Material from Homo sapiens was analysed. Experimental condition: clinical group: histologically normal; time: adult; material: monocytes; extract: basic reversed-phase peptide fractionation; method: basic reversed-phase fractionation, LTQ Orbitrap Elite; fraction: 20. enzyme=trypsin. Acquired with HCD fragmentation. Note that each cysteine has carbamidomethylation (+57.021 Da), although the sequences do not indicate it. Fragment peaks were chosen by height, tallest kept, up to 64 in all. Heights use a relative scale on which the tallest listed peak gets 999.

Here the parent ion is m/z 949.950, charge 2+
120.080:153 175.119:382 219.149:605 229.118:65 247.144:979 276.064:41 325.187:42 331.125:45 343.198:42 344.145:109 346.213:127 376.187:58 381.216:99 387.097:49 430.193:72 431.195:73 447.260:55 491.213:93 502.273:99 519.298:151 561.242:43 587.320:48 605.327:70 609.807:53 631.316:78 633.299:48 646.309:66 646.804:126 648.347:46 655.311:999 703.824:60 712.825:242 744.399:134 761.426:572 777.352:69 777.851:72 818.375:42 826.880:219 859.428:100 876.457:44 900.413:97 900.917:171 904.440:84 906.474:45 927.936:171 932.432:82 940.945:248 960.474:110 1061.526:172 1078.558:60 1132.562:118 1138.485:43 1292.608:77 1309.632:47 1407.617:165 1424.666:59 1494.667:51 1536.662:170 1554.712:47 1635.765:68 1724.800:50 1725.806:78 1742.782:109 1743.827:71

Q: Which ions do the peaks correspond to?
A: 175.119 y1 +R, 519.298 y4 +STR, 648.347 y5 +E, 761.426 y6 +L, 876.457 y7 +D, 1078.558 y9 +TT, 1309.632 y11 +CA, 655.311 y11 2+, 1424.666 y12 +D, 712.825 y12 2+, 777.352 y13 2+ +E, 826.880 y14 2+ +V, 900.413 y15 2+ +F, 247.144 b2 +VF, 346.213 b3 +V, 1138.485 b10, 1724.800 b15, 502.273 y4-NH3, 631.316 y5-NH3, 744.399 y6-NH3, 859.428 y7-NH3, 960.474 y8-NH3, 1061.526 y9-NH3, 1132.562 y10-NH3, 1292.608 y11-NH3, 646.309 y11-H2O 2+, 646.804 y11-NH3 2+, 1407.617 y12-NH3, 703.824 y12-H2O 2+, 1536.662 y13-NH3, 818.375 y14-NH3 2+, 219.149 a2, 940.945 precursor-H2O 2+, 229.118 internal VE, 276.064 internal DC, 344.145 internal VED, 376.187 internal FVE, 491.213 internal FVED, 120.080 immonium F, 777.851 y13 2+ M+1, 900.917 y15 2+ M+1, 1725.806 b15 M+1

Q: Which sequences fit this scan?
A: VFVEDCATTDLESTRR
Match confidence: 99%

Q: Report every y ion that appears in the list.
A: y1, y4, y5, y6, y7, y9, y11, y12, y13, y14 and y15.

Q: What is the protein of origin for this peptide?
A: Neutrophil cytosol factor 2 (NCF2, P19878), residues 509 to 524.

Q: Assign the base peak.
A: mz=655.311; ion=y11 2+; description=the last 11 residues (CATTDLESTRR), charge 2+